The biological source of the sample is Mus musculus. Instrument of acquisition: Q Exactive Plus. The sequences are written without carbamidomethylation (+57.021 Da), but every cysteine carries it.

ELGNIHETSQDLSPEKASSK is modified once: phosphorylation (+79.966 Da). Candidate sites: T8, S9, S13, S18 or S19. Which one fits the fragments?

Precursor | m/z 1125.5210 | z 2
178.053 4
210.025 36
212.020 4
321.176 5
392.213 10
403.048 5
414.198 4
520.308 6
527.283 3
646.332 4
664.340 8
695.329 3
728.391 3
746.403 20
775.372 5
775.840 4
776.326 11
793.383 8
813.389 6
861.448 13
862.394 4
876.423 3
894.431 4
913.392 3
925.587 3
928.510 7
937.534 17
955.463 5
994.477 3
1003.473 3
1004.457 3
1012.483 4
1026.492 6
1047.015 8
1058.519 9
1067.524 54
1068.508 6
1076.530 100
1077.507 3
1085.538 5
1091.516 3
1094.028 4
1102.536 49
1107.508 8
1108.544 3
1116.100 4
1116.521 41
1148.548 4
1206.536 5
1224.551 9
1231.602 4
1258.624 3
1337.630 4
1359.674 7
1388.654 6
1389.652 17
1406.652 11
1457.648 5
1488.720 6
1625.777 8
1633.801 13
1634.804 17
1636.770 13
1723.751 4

S13, not S9, is consistent with y9 at 1026.492, b11 at 1224.551 and b12 at 1337.630. It is S13, and not T8, that fits y9 at 1026.492, b11 at 1224.551 and b12 at 1337.630. Checked against y4 at 392.213, y5 at 520.308 and y7 at 746.403: S13 fits, no fit for S18. The modification is located at S13, i.e. ELGNIHETSQDLS(+79.97)PEKASSK.

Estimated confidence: 0.99
Labelled peaks: 321.176 y3; 392.213 y4; 520.308 y5; 746.403 y7; 1026.492 y9; 1457.648 y13; 1723.751 y15; 1004.457 y18^2; 414.198 b4; 527.283 b5; 664.340 b6; 793.383 b7; 894.431 b8; 1224.551 b11; 1337.630 b12; 728.391 y7-H2O; 928.510 y9-H3PO4; 1258.624 y12-H3PO4; 1359.674 y13-H3PO4; 1488.720 y14-H3PO4; 1625.777 y15-H3PO4; 813.389 y15-H3PO4^2; 955.463 y18-H3PO4^2; 646.332 b6-H2O; 775.372 b7-H2O; 876.423 b8-H2O; 1091.516 b10-H2O; 1206.536 b11-H2O; 1406.652 b13-H3PO4; 1003.473 b19-H3PO4^2; 1076.530 prec-H3PO4^2; 1116.521 prec-H2O^2